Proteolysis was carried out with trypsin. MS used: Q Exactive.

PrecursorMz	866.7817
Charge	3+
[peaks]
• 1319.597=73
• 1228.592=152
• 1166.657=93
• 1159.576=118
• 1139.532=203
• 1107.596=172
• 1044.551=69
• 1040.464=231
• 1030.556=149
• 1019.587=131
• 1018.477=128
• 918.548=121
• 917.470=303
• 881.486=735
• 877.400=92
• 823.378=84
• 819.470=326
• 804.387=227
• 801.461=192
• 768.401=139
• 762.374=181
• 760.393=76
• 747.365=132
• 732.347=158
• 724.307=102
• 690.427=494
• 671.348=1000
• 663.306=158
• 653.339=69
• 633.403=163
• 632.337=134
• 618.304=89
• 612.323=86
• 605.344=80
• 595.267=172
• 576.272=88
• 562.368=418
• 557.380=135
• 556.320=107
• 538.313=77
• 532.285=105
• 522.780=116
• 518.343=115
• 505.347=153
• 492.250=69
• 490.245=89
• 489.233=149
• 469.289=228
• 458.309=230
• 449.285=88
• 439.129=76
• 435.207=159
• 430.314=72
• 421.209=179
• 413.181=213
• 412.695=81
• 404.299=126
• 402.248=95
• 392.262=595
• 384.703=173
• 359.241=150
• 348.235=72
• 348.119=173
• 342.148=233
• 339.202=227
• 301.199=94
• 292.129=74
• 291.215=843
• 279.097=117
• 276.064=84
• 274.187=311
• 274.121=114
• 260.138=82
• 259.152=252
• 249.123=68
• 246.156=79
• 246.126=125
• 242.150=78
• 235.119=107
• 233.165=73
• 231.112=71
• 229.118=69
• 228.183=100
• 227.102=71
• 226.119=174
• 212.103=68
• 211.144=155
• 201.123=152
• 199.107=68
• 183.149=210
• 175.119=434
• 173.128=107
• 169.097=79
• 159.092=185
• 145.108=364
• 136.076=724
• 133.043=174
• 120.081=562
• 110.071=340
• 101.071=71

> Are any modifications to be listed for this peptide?
Yes, the peptide is modified: an iTRAQ 4-plex tag on the N-terminus, carbamidomethylation on C10 and an iTRAQ 4-plex tag on K21.

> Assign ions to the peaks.
Imm-F (120.081); Imm-C(cam) (133.043); Imm-Y (136.076); intact tag (145.108); int(LS-CO) (173.128); int(PL-CO) (183.149); int(LS) (201.123); int(PL) (211.144); int(VE) (229.118); int(FT-H2O) (231.112); int(AGL) (242.150); int(C[+57.0215]I-CO) (246.126); int(FT) (249.123); b(1) (259.152); int(C[+57.0215]I) (274.121); y(1)-NH3 (274.187); int(DC[+57.0215]) (276.064); int(YD) (279.097); y(1) (291.215); y(2) (392.262); int(YDC[+57.0215]) (439.129); b(3) (469.289); int(DPLY) (489.233); y(3) (505.347); b(4)-H2O (538.313); b(4) (556.320); y(4) (562.368); y(5) (633.403); b(5)-H2O (653.339); b(5) (671.348); y(6) (690.427); b(6) (768.401); y(7)-H2O (801.461); y(7) (819.470); b(7) (881.486); y(9) (1019.587); b(8) (1044.551); b(9) (1159.576); y(10) (1166.657); b(10) (1319.597)

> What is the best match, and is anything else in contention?
[+144.1021]-NPLSDPLYDC[+57.0215]IFTVEGAGLTK[+144.1021] [0.99]

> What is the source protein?
Protein-glutamine gamma-glutamyltransferase 2 (Tgm2, P21981), residues 610 to 630.

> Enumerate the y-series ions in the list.
y1, y2, y3, y4, y5, y6, y7, y9 and y10.

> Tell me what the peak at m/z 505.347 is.
That peak, m/z 505.347, is y(3): the last 3 residues (LTK), charge 1+.

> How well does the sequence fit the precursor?
m/z calculated: 866.7836. Resulting error: -2.2 ppm.